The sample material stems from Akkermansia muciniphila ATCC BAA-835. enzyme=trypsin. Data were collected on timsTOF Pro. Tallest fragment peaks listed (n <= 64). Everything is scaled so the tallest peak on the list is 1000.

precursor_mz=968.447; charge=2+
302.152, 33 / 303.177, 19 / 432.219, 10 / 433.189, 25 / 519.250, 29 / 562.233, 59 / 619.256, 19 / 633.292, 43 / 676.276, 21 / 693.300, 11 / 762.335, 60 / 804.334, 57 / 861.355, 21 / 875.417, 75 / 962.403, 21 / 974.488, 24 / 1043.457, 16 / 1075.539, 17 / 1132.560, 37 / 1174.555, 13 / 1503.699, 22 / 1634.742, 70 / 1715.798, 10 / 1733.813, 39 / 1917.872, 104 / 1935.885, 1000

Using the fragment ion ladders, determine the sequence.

The precursor ion at m/z 968.447 carries charge 2+, so its neutral mass is 1934.879 Da.

The y series goes from the C-terminus, and its starting value is water plus a proton (19.018):
y? 303.177: +284.159 = tentatively Q + R, order unknown
y? 432.219: +129.042 = E
y? 519.250: +87.031 = S
y? 633.292: +114.042 = N
y? 762.335: +129.043 = E
y? 875.417: +113.082 = L/I
y? 974.488: +99.071 = V
y? 1075.539: +101.051 = T
y? 1132.560: +57.021 = G
y? 1503.699: +371.139 = a gap, not read here
y? 1634.742: +131.043 = M
y? 1733.813: +99.071 = V
Final y -> MH+: 202.07 = tentatively A + M, or D + S, order unknown

The b ions, taken from the N-terminus, build up from a proton (1.007):
b? 302.152: +301.145 = a gap, not read here
b? 433.189: +131.037 = M
b? 562.233: +129.044 = E
b? 619.256: +57.023 = G
b? 676.276: +57.020 = G
b? 804.334: +128.058 = Q
b? 861.355: +57.021 = G
b? 962.403: +101.048 = T
b? 1174.555: +212.152 = tentatively L/I + V, order unknown

Sequence with mass gaps: <202.07>VMEGGQGTVLENSE<284.159>. Each L may be isoleucine.

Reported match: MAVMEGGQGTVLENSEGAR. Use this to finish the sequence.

The gap of 202.07 is MA, calculated 202.078.
The gap of 284.159 is GAR, calculated 284.160.
Total: 1934.883 Da calculated, 1934.879 Da from the precursor.

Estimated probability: 99%
Ions assigned:
- b3, 302.152
- y3, 303.177
- y4, 432.219
- b4, 433.189
- y5, 519.250
- b5, 562.233
- b6, 619.256
- y6, 633.292
- b7, 676.276
- y7, 762.335
- b8, 804.334
- b9, 861.355
- y8, 875.417
- b10, 962.403
- y9, 974.488
- b11-H2O, 1043.457
- y10, 1075.539
- y11, 1132.560
- b12, 1174.555
- y15, 1503.699
- y16, 1634.742
- y17-H2O, 1715.798
- y17, 1733.813
- parent, 1935.885